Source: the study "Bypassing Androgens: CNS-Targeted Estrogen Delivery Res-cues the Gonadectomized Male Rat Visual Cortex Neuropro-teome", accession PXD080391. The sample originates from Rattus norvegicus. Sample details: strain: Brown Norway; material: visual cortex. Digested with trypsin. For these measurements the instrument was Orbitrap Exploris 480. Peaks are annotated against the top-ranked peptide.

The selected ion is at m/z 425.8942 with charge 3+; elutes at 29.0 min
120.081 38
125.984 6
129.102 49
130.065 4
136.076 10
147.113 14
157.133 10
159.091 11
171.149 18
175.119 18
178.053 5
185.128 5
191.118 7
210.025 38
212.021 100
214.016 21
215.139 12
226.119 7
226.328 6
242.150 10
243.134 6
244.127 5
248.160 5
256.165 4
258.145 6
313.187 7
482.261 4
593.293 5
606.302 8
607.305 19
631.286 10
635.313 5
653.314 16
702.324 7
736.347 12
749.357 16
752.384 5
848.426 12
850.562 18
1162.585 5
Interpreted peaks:
y1 +K: 147.113
y5: 635.313
y6 +N: 749.357
y7 +V: 848.426
y10 +ADK: 1162.585
b2 +LA: 185.128
y1-H2O: 129.102
y2-NH3: 258.145
a2: 157.133
immonium W: 159.091
Candidates: {"LADKVNSSWQK": "probable, 90%"}
Modified residues: none
Calculated monoisotopic mass: 1274.6619 Da
Precursor mass error: -0.9 ppm
Intensity explained: 23%
Cleavages seen: 6 of 10
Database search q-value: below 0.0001
Protein match: Pyridoxal phosphate homeostasis protein (Plpbp, A0ABK0LN13)
Protein positions: 122-132
Species: Rattus norvegicus
Neutral mass: 1274.661 Da
Residues the ladder does not order: D3-K4, S7-Q10